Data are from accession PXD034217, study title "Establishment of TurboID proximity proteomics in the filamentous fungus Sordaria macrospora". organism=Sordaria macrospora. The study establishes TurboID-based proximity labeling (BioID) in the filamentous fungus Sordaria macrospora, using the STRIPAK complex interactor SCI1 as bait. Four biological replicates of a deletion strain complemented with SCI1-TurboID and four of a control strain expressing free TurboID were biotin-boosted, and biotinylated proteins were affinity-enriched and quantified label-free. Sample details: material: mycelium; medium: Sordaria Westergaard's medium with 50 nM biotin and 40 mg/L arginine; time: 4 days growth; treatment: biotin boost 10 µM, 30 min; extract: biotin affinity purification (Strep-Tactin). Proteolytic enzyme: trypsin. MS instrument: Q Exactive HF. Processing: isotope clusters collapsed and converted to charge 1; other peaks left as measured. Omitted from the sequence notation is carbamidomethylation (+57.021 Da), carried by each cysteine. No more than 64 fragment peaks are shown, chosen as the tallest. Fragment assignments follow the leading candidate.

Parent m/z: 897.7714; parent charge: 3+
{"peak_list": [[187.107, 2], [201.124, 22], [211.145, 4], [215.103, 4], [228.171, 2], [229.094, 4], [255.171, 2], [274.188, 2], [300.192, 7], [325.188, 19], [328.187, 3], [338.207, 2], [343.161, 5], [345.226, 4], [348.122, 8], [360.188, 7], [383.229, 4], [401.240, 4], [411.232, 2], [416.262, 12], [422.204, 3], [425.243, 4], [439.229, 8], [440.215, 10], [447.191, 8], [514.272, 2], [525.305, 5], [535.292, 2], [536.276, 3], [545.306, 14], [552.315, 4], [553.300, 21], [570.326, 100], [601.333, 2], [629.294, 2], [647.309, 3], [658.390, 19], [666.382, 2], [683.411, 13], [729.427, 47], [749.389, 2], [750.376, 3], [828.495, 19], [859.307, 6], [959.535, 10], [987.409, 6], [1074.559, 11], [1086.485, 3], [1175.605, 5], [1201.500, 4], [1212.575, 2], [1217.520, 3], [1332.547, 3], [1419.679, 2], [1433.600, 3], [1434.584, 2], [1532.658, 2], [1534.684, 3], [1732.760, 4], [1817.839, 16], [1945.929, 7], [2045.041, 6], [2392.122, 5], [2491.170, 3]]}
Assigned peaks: 274.188 y2 +VR, 345.226 y3 +A, 416.262 y4 +A, 545.306 y5 +E, 658.390 y6 +L, 729.427 y7 +A, 828.495 y8 +V, 959.535 y9 +M, 1074.559 y10 +D, 1175.605 y11 +T, 1419.679 y13 +DE, 1817.839 y16 +PWD, 1945.929 y17 +K, 2392.122 y21, 2491.170 y22 +V, 201.124 b2 +SI, 300.192 b3 +V, 401.240 b4 +T, 647.309 b6 +MD, 383.229 b4-H2O, 514.272 b5-H2O, 629.294 b6-H2O, 187.107 DV-CO internal, 215.103 DV internal, 228.171 VK internal, 348.122 TMD internal, 447.191 VTMD internal
Sequences that fit:
- SIVTMDVKPWDDETDMVALEAAVR 99%
PTMs: none
Formula: C116H187N29O40S2
Calculated mass: 2690.2932 Da
Backbone bonds with an ion: 17 of 23
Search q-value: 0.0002
From protein: Elongation factor 1-beta (SMACR_07431, A0A8S8ZQ80)
Taxon: Sordaria macrospora
Precursor neutral mass: 2690.292 Da